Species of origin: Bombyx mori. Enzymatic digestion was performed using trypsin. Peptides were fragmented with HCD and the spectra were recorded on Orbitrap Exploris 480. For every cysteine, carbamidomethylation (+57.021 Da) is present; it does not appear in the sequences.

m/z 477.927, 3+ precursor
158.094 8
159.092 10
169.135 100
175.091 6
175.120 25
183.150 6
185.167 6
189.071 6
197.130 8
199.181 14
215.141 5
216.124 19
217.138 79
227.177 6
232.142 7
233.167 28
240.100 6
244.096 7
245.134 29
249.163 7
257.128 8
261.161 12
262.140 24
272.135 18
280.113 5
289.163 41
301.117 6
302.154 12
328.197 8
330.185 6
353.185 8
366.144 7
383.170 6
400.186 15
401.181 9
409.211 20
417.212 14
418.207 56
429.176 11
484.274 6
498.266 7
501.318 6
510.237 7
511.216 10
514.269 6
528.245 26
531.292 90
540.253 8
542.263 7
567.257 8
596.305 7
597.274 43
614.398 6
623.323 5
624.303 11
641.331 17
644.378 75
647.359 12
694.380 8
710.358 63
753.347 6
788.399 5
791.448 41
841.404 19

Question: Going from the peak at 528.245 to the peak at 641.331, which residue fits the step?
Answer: The distance between the peaks is 113.086, which fits the residue mass of leucine or isoleucine (L/I), 113.084.

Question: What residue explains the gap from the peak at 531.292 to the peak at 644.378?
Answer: The gap is 113.086, which matches leucine or isoleucine (L/I), residue mass 113.084.

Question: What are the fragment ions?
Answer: 175.120: y1; 289.163: y2; 418.207: y3; 531.292: y4; 644.378: y5; 791.448: y6; 400.186: b4; 528.245: b5; 641.331: b6; 788.399: b7; 158.094: y1-17; 272.135: y2-17; 401.181: y3-17; 514.269: y4-17; 510.237: b5-18; 511.216: b5-17; 623.323: b6-18; 624.303: b6-17; 301.117: int. GDQ; 429.176: int. GDQQ

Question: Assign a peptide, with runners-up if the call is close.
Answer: VGDQQLFLIENR
Probability correct: 0.99
Other candidates: none close
Likely also present: LMIGMFDK, 2+, precursor 477.75. Ions: 245.134: b2; 262.140: y2; 409.211: y3; 540.253: y4; 597.274: y5; 710.358: y6; 841.404: y7